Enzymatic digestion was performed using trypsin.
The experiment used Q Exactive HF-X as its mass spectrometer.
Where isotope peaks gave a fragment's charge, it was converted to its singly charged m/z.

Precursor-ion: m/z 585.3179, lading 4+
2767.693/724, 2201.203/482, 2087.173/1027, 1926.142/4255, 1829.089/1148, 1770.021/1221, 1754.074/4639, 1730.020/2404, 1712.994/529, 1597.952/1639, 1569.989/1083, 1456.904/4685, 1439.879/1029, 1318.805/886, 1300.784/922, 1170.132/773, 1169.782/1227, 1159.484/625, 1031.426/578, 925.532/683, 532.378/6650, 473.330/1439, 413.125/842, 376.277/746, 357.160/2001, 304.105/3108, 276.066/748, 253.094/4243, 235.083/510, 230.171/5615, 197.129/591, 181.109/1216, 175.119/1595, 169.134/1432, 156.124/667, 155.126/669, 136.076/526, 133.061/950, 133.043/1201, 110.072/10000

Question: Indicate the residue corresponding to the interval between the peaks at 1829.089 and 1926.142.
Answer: The residue matching the gap of 97.053 is proline (P), residue mass 97.053.

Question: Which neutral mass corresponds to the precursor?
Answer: The expression (m/z − 1.00728) × 4 evaluates to 2337.242 Da.

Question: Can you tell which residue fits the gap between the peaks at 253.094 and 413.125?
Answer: Measured gap 160.031 versus residue mass 160.031: a match to cysteine (C) with carbamidomethylation.

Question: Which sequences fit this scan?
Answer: HDC(+57.02)PVC(+57.02)LPLK(+229.16)NAGDK(+229.16)R (99%)

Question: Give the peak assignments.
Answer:
175.119: y1
532.378: y2
1456.904: y9
1569.989: y10
1730.020: y11
1829.089: y12
1926.142: y13
2201.203: y15
253.094: b2
413.125: b3
1439.879: y9-NH3
1712.994: y11-NH3
235.083: b2-H2O
169.134: PV-CO internal
197.129: PV internal
276.066: DC(+57.02) internal
357.160: C(+57.02)PV internal
110.072: Imm-H
133.043: Imm-C(cam)
230.171: intact tag

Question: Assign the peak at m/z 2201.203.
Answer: For m/z 2201.203, the assignment is y15: the last 15 residues (DCPVCLPLKNAGDKR), charge 1+.